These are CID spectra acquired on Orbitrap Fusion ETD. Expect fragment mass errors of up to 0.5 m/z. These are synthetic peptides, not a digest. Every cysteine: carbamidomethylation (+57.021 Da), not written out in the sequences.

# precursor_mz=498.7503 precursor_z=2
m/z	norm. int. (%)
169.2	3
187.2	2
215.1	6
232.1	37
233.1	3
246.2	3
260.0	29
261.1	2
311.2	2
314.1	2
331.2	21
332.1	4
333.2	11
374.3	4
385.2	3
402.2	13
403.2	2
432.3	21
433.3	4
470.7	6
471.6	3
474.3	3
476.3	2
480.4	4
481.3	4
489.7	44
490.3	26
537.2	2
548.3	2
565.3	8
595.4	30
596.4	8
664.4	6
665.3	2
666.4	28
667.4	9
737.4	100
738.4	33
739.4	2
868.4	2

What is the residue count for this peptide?
9 residues.

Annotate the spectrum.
{"y_2-NH3": 215.1, "y_2": 232.1, "b_3 or y_3": 331.2, "b_4": 432.3, "b_4 M+1": 433.3, "precursor-H2O^2+": 489.7, "y_5-NH3": 548.3, "y_5": 565.3, "y_6": 666.4, "y_6 M+1": 667.4, "a_7": 737.4}

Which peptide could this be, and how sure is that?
{"CGLTFSVGR": "fairly confident, 90%"}

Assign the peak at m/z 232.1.
That's y_2 at m/z 232.1, in other words the last 2 residues (GR), charge 1+.

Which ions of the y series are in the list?
y2, y5 and y6.

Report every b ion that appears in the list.
b4.